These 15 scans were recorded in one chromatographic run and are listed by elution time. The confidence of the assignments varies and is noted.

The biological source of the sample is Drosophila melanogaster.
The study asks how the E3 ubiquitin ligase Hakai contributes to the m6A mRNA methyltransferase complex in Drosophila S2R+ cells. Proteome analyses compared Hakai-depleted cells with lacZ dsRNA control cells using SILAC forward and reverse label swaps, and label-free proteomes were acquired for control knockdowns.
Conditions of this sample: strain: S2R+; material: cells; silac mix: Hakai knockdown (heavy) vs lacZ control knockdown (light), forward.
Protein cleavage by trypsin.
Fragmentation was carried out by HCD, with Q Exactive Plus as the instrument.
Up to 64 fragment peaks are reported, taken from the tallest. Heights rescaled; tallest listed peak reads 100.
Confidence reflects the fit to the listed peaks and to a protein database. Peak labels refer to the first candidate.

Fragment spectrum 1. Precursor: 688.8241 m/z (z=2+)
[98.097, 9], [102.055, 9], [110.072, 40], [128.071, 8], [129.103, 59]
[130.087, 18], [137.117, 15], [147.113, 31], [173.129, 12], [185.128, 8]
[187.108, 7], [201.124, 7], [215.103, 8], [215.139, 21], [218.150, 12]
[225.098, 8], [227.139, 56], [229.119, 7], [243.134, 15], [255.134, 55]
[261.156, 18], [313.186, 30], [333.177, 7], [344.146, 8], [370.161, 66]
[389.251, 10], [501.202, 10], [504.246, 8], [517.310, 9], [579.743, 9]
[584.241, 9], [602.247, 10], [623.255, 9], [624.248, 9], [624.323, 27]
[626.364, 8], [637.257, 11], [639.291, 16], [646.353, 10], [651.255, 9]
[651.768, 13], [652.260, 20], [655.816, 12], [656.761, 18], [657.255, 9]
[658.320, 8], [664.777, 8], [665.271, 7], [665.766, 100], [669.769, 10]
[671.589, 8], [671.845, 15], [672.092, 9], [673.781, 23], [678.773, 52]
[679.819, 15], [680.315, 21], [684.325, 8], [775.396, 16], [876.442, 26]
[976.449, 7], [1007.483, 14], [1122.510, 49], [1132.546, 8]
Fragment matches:
147.113: y1+
261.156: y2+
389.251: y3+
517.310: y4+
646.353: y5+
775.396: y6+
876.442: y7+
1007.483: y8+
504.246: y8++
1122.510: y9+
255.134: b2+
370.161: b3+
501.202: b4+
602.247: b5+
129.103: y1-H2O+
130.087: y1-NH3+
584.241: b5-H2O+
98.097: a1+
227.139: a2+
679.819: prec-H2O++
680.315: prec-NH3++
102.055: immonium E
Shortlist: {"(+26.02)-VEDMTEEQKNK": 0.60, "none of these": 0.40}

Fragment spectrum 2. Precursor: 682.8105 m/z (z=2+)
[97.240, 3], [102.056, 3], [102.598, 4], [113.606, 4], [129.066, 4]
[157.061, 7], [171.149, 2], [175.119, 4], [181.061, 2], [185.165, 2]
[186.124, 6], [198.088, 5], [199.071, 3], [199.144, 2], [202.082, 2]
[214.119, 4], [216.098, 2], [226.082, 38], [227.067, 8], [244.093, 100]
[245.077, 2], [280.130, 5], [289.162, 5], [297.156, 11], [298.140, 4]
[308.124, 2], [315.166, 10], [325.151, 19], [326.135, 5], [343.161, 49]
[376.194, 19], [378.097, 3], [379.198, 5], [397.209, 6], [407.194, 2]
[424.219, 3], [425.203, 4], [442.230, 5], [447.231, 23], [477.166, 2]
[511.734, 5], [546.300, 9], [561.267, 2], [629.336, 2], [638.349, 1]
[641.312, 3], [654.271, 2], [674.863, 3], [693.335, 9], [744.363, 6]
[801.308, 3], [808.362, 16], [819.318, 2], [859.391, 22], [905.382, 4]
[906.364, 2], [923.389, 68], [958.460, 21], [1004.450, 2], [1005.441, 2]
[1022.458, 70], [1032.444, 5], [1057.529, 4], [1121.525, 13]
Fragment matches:
175.119: y1+
289.162: y2+
376.194: y3+
447.231: y4+
546.300: y5+
693.335: y6+
808.362: y7+
923.389: y8+
1022.458: y9+
511.734: y9++
1121.525: y10+
561.267: y10++
244.093: b2+
343.161: b3+
442.230: b4+
819.318: b7+
629.336: y6-CH4SO+
744.363: y7-CH4SO+
859.391: y8-CH4SO+
905.382: y8-H2O+
906.364: y8-NH3+
958.460: y9-CH4SO+
1004.450: y9-H2O+
1005.441: y9-NH3+
1057.529: y10-CH4SO+
226.082: b2-H2O+
227.067: b2-NH3+
325.151: b3-H2O+
326.135: b3-NH3+
424.219: b4-H2O+
425.203: b4-NH3+
654.271: b6-H2O+
801.308: b7-H2O+
102.056: a1+
216.098: a2+
315.166: a3+
171.149: internal-VV-CO
186.124: internal-NV-CO
199.144: internal-VV
202.082: internal-SN
214.119: internal-NV
378.097: internal-DDM(+15.99)
477.166: internal-VDDM(+15.99)
Shortlist: {"(+42.01)-SNVVDDM(+15.99)VASNR": 0.65, "none of these": 0.35}

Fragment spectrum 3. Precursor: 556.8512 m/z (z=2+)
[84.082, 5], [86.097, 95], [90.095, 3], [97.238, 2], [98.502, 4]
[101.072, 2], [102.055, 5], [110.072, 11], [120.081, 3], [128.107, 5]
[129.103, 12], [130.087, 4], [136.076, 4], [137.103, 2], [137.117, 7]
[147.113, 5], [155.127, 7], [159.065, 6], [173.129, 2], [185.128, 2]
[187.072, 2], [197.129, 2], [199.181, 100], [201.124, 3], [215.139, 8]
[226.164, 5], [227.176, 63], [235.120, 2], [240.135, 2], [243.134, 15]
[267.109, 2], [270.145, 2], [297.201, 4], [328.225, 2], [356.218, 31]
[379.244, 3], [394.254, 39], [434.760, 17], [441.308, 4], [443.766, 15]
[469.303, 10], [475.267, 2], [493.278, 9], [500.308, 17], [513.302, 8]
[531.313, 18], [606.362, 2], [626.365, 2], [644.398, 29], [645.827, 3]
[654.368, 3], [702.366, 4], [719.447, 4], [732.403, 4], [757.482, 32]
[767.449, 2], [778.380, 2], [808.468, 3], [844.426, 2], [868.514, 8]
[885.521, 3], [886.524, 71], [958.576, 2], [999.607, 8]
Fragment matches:
155.127: y1+
226.164: y2+
297.201: y3+
394.254: y4+
531.313: y5+
644.398: y6+
757.482: y7+
379.244: y7++
886.524: y8+
443.766: y8++
999.607: y9+
500.308: y9++
227.176: b2+
356.218: b3+
469.303: b4+
719.447: b6+
958.576: b9+
137.117: y1-H2O+
868.514: y8-H2O+
434.760: y8-H2O++
199.181: a2+
328.225: a3+
441.308: a4+
215.139: internal-LE-CO
235.120: internal-HP
240.135: internal-PAA
243.134: internal-LE
493.278: internal-EIIH
86.097: immonium L/I
102.055: immonium E
110.072: immonium H
Shortlist: {"LLEIIHPAAK(+8.01)": 0.99}
Calculated mass: 1111.6845 Da
Bonds covered: 9 of 9

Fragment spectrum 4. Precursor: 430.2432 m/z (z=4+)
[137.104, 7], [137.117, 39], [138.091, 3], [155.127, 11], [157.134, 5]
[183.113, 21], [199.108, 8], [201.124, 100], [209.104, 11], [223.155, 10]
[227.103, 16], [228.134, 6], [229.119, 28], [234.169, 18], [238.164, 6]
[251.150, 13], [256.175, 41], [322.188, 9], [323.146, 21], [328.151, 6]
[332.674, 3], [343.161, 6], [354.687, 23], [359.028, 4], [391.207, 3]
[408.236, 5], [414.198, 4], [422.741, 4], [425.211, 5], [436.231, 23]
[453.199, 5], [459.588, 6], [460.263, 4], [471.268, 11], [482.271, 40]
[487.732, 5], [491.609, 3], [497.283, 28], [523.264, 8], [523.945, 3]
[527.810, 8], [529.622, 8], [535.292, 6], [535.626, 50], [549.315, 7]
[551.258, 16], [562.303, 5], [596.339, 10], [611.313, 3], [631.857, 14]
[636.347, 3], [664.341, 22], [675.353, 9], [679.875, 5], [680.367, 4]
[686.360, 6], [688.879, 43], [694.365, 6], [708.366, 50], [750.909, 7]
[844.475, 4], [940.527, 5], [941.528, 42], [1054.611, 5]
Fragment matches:
155.127: y1+
256.175: y2+
482.271: y4+
611.313: y5+
708.366: y6+
354.687: y6++
844.475: y7+
422.741: y7++
941.528: y8+
471.268: y8++
1054.611: y9+
527.810: y9++
596.339: y10++
631.857: y11++
688.879: y12++
459.588: y12+++
497.283: y13+++
535.626: y14+++
229.119: b2+
664.341: b6+
332.674: b6++
137.117: y1-H2O+
238.164: y2-H2O+
679.875: y12-H2O++
680.367: y12-NH3++
201.124: a2+
636.347: a6+
199.108: internal-PE-CO
209.104: internal-AH
223.155: internal-HI-CO
227.103: internal-PE
228.134: internal-LN
234.169: internal-PK(+8.01)
251.150: internal-HI
322.188: internal-AHI
323.146: internal-NAH
328.151: internal-PET
343.161: internal-DLN
414.198: internal-DLNA
436.231: internal-LNAH
453.199: internal-PEPE
460.263: internal-PK(+8.01)PE
686.360: internal-PK(+8.01)PEPE
Shortlist: {"LDLNAHIPK(+8.01)PEPETK(+8.01)": 0.99}
Calculated mass: 1716.9381 Da
Bonds covered: 13 of 14

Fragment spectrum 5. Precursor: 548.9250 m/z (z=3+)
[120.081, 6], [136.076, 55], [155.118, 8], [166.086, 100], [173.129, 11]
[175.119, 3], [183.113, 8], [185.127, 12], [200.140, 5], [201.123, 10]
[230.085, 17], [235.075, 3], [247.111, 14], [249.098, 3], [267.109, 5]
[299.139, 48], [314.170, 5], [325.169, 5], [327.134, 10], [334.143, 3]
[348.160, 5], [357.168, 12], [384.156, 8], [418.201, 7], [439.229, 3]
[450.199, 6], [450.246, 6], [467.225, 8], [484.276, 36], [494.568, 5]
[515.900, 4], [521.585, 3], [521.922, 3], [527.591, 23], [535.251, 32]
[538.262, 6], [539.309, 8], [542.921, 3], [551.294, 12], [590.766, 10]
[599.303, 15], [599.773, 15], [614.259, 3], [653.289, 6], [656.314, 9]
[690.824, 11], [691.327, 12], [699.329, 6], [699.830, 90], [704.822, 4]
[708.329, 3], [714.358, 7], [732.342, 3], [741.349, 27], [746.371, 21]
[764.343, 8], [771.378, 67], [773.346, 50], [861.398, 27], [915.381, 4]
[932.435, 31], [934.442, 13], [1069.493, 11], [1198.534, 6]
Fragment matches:
185.127: y1+
314.170: y2+
484.276: y4+
599.303: y5+
746.371: y6+
861.398: y7+
932.435: y8+
1069.493: y9+
535.251: y9++
1198.534: y10+
599.773: y10++
656.314: y11++
699.830: y12++
773.346: y13++
515.900: y13+++
247.111: b2+
334.143: b3+
357.168: b6++
450.199: b8++
590.766: y10-H2O++
690.824: y12-H2O++
741.349: y13-CH4SO++
764.343: y13-H2O++
183.113: b2-CH4SO+
348.160: b6-H2O++
527.591: prec-CH4SO+++
542.921: prec-H2O+++
173.129: internal-SI-CO
201.123: internal-SI
235.075: internal-M(+15.99)S
249.098: internal-EH-H2O
267.109: internal-EH
467.225: internal-SIEH
120.081: immonium F
691.327: y12-H2O++ isotope
Shortlist: {"VM(+15.99)SIEHADFDGIER(+10.01)": 0.99}
Calculated mass: 1643.7489 Da
Bonds covered: 12 of 13

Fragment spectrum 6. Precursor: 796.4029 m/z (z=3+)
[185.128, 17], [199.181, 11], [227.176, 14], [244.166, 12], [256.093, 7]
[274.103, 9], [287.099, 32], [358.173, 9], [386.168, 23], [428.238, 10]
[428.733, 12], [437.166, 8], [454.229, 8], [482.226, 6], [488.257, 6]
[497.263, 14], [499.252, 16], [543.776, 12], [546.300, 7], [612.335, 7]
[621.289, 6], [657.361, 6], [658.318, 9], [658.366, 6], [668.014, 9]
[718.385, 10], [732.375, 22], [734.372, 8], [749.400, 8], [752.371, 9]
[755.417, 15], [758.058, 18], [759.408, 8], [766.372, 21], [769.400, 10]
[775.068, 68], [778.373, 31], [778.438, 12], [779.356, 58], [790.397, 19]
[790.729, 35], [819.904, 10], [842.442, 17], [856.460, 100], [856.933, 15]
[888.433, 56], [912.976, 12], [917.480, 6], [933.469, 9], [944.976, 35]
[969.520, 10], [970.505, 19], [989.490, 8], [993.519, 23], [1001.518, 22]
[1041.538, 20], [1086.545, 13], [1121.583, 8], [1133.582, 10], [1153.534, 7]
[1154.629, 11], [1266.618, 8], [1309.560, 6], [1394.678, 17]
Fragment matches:
185.128: y1+
658.366: y6+
759.408: y7+
856.460: y8+
428.733: y8++
993.519: y9+
497.263: y9++
1121.583: y10+
819.904: y14++
888.433: y15++
944.976: y16++
1001.518: y17++
758.058: y20+++
287.099: b3+
386.168: b4+
499.252: b5+
612.335: b6+
749.400: b7+
1153.534: b10+
1266.618: b11+
1394.678: b12+
766.372: b13++
488.257: y9-H2O++
912.976: y16-CH4SO++
969.520: y17-CH4SO++
482.226: b5-NH3+
732.375: b7-NH3+
358.173: a4+
775.068: prec-CH4SO+++
790.397: prec-H2O+++
790.729: prec-NH3+++
199.181: internal-LL-CO
227.176: internal-LL
Shortlist: {"DGNVLLHEM(+15.99)QIQHPTASMIAR(+10.01)": 0.99}
Calculated mass: 2386.1761 Da
Bonds covered: 13 of 20

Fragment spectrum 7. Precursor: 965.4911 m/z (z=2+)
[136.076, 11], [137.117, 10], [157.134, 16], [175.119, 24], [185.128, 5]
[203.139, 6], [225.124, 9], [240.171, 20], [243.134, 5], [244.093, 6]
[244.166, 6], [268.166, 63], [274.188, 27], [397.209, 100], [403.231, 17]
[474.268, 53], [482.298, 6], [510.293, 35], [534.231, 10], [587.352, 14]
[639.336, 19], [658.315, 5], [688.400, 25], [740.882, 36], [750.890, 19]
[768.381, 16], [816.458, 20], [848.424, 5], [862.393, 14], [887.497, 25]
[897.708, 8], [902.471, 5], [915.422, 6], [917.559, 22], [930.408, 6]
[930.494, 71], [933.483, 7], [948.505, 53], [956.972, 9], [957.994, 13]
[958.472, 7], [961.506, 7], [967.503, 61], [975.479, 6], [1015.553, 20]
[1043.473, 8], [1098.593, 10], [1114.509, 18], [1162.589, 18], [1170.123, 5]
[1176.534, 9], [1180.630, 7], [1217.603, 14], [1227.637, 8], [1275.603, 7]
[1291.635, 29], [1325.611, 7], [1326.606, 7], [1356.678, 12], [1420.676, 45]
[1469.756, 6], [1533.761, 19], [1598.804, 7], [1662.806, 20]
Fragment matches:
175.119: y1+
274.188: y2+
403.231: y3+
474.268: y4+
587.352: y5+
688.400: y6+
816.458: y7+
887.497: y8+
1015.553: y9+
1162.589: y10+
1291.635: y11+
1420.676: y12+
1533.761: y13+
1662.806: y14+
268.166: b2+
397.209: b3+
510.293: b4+
639.336: b5+
768.381: b6+
915.422: b7+
1043.473: b8+
1114.509: b9+
1098.593: y10-CH4SO+
1227.637: y11-CH4SO+
1356.678: y12-CH4SO+
1469.756: y13-CH4SO+
1598.804: y14-CH4SO+
1325.611: b11-H2O+
240.171: a2+
482.298: a4+
933.483: prec-CH4SO++
956.972: prec-NH3++
157.134: internal-IA-CO
185.128: internal-IA
225.124: internal-EI-H2O
243.134: internal-EI
1326.606: b11-H2O+ isotope
Shortlist: {"(+26.02)-IQEIEEM(+15.99)QAQTIAEVR": 0.90}
Calculated mass: 1928.9513 Da
Bonds covered: 14 of 15

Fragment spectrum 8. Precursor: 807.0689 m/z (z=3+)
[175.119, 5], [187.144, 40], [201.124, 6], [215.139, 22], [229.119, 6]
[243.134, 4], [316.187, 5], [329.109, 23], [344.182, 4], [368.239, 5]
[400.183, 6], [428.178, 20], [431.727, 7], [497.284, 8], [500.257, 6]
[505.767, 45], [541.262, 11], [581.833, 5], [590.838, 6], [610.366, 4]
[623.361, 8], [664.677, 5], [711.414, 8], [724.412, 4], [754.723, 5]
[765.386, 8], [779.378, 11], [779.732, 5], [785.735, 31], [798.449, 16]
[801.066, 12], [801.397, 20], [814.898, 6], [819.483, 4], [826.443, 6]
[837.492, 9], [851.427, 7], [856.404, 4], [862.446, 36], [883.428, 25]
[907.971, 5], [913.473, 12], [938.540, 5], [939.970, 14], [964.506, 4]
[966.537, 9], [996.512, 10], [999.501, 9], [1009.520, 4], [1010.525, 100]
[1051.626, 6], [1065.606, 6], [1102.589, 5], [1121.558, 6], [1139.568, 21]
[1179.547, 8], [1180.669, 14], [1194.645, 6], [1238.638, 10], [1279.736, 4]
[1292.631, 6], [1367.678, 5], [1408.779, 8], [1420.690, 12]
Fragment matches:
175.119: y1+
765.386: y7+
862.446: y8+
431.727: y8++
999.501: y9+
500.257: y9++
814.898: y14++
883.428: y15++
939.970: y16++
996.512: y17++
754.723: y20+++
329.109: b3+
428.178: b4+
541.262: b5+
1179.547: b10+
1292.631: b11+
1420.690: b12+
779.378: b13++
798.449: y8-CH4SO+
851.427: y15-CH4SO++
907.971: y16-CH4SO++
400.183: a4+
785.735: prec-CH4SO+++
801.066: prec-H2O+++
801.397: prec-NH3+++
Shortlist: {"(+42.01)-DGNVLLHEMQIQHPTASM(+15.99)IAR": 0.45, "none of these": 0.55}

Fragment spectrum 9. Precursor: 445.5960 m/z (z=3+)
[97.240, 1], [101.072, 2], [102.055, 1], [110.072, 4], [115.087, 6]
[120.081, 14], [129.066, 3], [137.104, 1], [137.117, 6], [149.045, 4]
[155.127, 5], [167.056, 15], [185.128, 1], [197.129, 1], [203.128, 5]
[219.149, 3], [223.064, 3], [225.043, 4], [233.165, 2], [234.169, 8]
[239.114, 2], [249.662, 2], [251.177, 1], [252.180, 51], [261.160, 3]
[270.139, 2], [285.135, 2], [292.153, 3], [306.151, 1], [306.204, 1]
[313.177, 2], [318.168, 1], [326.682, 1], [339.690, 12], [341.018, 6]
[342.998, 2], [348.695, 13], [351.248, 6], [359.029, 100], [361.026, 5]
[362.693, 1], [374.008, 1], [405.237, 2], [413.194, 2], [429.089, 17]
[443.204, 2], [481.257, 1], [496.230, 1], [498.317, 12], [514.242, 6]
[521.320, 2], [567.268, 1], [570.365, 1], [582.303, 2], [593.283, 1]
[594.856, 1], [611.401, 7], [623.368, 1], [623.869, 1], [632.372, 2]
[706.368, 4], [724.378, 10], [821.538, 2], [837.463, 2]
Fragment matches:
155.127: y1+
252.180: y2+
351.248: y3+
498.317: y4+
249.662: y4++
611.401: y5+
306.204: y5++
821.538: y7+
632.372: y11++
129.066: b2+
413.194: b4+
514.242: b5+
306.151: b6++
724.378: b7+
362.693: b7++
837.463: b8+
137.117: y1-H2O+
234.169: y2-H2O+
521.320: y9-H2O++
594.856: y10-H2O++
623.368: y11-H2O++
496.230: b5-H2O+
593.283: b6-H2O+
706.368: b7-H2O+
101.072: a2+
443.204: internal-GFHT
570.365: internal-PLLFV
110.072: immonium H
120.081: immonium F
623.869: y11-H2O++ isotope
Shortlist: {"AGFHTPLLFVPK(+8.01)": 0.99}
Calculated mass: 1333.7638 Da
Bonds covered: 10 of 11

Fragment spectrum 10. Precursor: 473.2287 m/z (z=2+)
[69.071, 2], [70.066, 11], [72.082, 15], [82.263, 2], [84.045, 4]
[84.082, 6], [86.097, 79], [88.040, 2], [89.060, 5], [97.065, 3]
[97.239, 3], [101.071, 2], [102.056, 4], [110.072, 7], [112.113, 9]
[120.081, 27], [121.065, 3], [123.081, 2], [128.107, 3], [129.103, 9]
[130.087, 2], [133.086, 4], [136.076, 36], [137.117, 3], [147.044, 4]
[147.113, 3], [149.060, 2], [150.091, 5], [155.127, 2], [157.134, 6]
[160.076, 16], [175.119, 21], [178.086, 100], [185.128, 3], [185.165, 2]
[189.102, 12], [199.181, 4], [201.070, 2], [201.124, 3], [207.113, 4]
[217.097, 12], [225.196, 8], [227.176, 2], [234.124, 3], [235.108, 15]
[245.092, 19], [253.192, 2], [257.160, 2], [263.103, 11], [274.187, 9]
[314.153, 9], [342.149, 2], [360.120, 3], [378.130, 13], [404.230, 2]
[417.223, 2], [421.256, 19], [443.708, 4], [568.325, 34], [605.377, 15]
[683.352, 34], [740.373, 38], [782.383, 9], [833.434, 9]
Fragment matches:
175.119: y1+
274.187: y2+
421.256: y3+
568.325: y4+
683.352: y5+
740.373: y6+
263.103: b2+
378.130: b3+
257.160: y2-NH3+
404.230: y3-NH3+
245.092: b2-H2O+
360.120: b3-H2O+
178.086: a1+
235.108: a2+
72.082: immonium V
88.040: immonium D
120.081: immonium F
136.076: immonium Y
Shortlist: {"(+42.01)-YGDFFVR": 0.85, "none of these": 0.15}
Calculated mass: 944.4392 Da
Bonds covered: 6 of 6

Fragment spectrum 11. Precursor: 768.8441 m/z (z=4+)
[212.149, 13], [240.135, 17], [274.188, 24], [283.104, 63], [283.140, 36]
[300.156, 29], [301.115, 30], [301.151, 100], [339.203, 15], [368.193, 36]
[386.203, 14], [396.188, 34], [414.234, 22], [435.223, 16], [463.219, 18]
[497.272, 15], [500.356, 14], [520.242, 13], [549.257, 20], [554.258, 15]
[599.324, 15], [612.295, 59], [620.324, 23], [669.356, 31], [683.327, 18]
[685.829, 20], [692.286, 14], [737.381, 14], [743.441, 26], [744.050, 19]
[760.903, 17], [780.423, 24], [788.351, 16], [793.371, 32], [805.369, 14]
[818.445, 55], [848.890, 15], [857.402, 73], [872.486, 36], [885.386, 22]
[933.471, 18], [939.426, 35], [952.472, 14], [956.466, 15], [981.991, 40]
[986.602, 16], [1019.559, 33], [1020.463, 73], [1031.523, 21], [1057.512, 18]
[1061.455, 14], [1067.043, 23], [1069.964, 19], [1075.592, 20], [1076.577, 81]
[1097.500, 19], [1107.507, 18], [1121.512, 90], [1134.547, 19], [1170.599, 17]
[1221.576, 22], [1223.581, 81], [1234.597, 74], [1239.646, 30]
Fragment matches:
683.327: y5+
885.386: y7+
1223.581: y10+
612.295: y10++
685.829: y11++
793.371: y13++
939.426: y15++
1069.964: y17++
301.115: b3+
692.286: b6+
805.369: b7+
848.890: y14-H2O++
1061.455: y17-NH3++
283.104: b3-H2O+
396.188: b4-H2O+
788.351: b7-NH3+
339.203: internal-PQI
520.242: internal-YDIQ
Shortlist: {"EGNLYDIQNM(+15.99)YENTFPQISDHHFDK with an M+1 precursor": 0.90}
Calculated mass: 3070.3403 Da
Bonds covered: 10 of 24

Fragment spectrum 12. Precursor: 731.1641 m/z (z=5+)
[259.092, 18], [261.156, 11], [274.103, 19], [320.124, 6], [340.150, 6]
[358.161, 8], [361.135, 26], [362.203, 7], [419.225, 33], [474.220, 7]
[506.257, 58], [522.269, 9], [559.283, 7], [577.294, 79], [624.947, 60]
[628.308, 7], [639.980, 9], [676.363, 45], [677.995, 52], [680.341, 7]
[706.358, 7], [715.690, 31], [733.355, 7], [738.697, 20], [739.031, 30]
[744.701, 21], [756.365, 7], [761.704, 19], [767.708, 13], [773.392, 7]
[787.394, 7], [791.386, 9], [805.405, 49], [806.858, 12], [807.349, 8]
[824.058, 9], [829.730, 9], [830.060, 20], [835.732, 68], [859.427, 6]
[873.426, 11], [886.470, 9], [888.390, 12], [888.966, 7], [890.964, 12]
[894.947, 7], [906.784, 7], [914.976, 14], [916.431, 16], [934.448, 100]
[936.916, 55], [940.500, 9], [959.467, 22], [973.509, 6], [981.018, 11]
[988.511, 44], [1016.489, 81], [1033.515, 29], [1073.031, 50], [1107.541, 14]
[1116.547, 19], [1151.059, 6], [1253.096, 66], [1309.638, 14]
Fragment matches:
261.156: y2+
362.203: y3+
419.225: y4+
506.257: y5+
577.294: y6+
676.363: y7+
805.405: y8+
934.448: y9+
1033.515: y10+
859.427: b14++
894.947: b15++
959.467: b16++
639.980: b16+++
1016.489: b17++
677.995: b17+++
1073.031: b18++
715.690: b18+++
1116.547: b19++
744.701: b19+++
1253.096: b22++
835.732: b22+++
1309.638: b23++
873.426: b23+++
559.283: y6-H2O+
787.394: y8-H2O+
916.431: y9-H2O+
1107.541: b19-H2O++
1151.059: b20-H2O++
259.092: internal-EE
274.103: internal-SAD
340.150: internal-VEE-H2O
358.161: internal-VEE
361.135: internal-SSAD
Shortlist: {"TLHC(+125.05)RPIASLDHFTAENLSSADLVEEVASGTNK with an M+1 precursor": 0.99}
Calculated mass: 3649.7682 Da
Bonds covered: 16 of 32

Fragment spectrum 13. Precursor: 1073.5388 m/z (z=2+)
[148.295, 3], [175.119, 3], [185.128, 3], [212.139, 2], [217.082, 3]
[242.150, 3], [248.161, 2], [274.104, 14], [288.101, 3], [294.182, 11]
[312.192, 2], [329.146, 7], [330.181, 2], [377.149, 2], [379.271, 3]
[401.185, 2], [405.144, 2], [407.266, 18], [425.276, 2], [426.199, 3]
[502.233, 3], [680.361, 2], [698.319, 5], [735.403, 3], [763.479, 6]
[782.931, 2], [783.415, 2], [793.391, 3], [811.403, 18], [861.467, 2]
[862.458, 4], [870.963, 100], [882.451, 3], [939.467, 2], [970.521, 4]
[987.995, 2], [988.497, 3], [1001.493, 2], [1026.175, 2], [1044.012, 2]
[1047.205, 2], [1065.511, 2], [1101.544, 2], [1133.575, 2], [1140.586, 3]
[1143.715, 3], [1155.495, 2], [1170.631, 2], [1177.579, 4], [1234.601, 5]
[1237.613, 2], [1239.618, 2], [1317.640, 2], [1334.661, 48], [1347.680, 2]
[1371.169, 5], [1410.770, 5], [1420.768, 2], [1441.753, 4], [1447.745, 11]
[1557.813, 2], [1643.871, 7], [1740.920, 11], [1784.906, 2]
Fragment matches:
248.161: y2+
861.467: y8+
1237.613: y11+
1334.661: y12+
1447.745: y13+
1643.871: y15+
1740.920: y16+
870.963: y16++
217.082: b2+
274.104: b3+
405.144: b4+
698.319: b7+
811.403: b8+
1317.640: y12-NH3+
862.458: y16-NH3++
793.391: b8-H2O+
377.149: a4+
185.128: internal-LA
294.182: internal-PPV
407.266: internal-PPVI
Shortlist: {"SEGMPPVIPNFDESLANVTK with an M+1 precursor": 0.90}
Calculated mass: 2144.0460 Da
Bonds covered: 9 of 19

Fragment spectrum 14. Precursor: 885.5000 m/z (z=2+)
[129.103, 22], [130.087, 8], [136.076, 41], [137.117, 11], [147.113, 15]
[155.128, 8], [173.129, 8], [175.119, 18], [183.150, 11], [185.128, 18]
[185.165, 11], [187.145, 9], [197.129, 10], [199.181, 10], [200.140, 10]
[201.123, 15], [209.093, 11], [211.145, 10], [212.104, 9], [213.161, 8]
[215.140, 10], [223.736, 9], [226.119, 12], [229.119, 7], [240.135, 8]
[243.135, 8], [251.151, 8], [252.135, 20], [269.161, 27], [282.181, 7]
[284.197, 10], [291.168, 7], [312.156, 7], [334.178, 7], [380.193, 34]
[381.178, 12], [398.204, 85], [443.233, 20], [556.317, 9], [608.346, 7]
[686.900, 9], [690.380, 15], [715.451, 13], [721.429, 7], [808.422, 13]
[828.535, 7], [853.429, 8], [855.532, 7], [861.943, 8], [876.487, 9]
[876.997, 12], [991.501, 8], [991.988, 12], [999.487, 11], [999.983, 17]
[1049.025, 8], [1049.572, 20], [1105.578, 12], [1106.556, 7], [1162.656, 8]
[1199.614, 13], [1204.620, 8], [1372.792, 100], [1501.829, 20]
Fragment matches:
147.113: y1+
291.168: y3+
808.422: y8+
1049.572: y10+
1162.656: y11+
1372.792: y13+
686.900: y13++
1501.829: y14+
269.161: b2+
398.204: b3+
608.346: b5+
721.429: b6+
129.103: y1-H2O+
130.087: y1-NH3+
251.151: b2-H2O+
252.135: b2-NH3+
380.193: b3-H2O+
381.178: b3-NH3+
876.487: prec-H2O++
876.997: prec-NH3++
183.150: internal-PL-CO
185.128: internal-IA
187.145: internal-TL-CO
197.129: internal-TL-H2O
211.145: internal-PL
215.140: internal-TL
Shortlist: {"(+26.02)-NKEPLIQIAMTTLGSK": 0.40, "none of these": 0.60}

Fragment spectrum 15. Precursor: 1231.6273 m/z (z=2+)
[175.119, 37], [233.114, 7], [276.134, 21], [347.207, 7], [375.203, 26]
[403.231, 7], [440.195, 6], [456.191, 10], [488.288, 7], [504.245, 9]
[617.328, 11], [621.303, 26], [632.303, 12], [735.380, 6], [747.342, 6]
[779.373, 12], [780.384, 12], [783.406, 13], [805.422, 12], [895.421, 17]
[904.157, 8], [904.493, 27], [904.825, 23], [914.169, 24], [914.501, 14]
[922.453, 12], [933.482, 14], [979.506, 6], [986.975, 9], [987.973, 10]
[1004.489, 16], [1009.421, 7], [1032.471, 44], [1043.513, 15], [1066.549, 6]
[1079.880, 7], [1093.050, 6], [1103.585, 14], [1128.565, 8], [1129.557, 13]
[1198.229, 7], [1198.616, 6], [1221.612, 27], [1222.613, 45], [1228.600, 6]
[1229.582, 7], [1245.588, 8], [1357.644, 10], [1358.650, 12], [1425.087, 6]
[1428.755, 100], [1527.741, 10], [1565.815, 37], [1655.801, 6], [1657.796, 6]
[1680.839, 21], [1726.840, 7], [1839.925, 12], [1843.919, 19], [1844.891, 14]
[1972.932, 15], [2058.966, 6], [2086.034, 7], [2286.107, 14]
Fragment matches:
175.119: y1+
403.231: y3+
621.303: y5+
805.422: y7+
933.482: y8+
1103.585: y10+
1428.755: y13+
1565.815: y14+
783.406: y14++
1680.839: y15+
1843.919: y16+
922.453: y16++
1972.932: y17+
986.975: y17++
2086.034: y18+
1043.513: y18++
1093.050: y19++
1128.565: y20++
276.134: b3+
375.203: b4+
488.288: b5+
617.328: b6+
780.384: b7+
895.421: b8+
1032.471: b9+
1228.600: b11+
1357.644: b12+
1527.741: b14+
1655.801: b15+
1726.840: b16+
1839.925: b17+
2286.107: b21+
347.207: a4+
1004.489: a9+
1221.612: prec-H2O++
1358.650: b12+ isotope
Shortlist: {"GFAVIEYDHPVEAVQAISMLDR with an M+2 precursor": 0.99}
Calculated mass: 2459.2155 Da
Bonds covered: 16 of 21